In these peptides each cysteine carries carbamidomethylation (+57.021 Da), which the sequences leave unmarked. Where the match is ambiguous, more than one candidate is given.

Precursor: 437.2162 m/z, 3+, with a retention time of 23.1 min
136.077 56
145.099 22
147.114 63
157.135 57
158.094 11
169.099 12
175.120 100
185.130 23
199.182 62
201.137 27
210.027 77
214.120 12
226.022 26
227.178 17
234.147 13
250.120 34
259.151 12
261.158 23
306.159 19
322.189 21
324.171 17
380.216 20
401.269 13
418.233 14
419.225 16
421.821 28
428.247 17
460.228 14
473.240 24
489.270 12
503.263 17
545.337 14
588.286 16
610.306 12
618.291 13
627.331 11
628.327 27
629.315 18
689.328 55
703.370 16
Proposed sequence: NYLATHHPDNK (confident, 99%)
Modifications: none
Monoisotopic mass: 1308.6211 Da
Mass error: +4.3 ppm
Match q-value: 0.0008
Order not fixed by the main ion series: N1-L3, A4-H6, P8-D9
Matched peaks:
- y1, 147.114
- y2, 261.158
- y4, 473.240
- y5, 610.306
- y8 2+, 460.228
- a2, 250.120
- immonium Y, 136.077

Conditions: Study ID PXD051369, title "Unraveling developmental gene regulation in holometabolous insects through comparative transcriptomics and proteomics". The material is from Bombyx mori. Sample details: material: whole animal; time: egg, freshly laid (white); stage: egg. Proteins were digested with trypsin. Fragmentation: HCD; instrument: Orbitrap Exploris 480.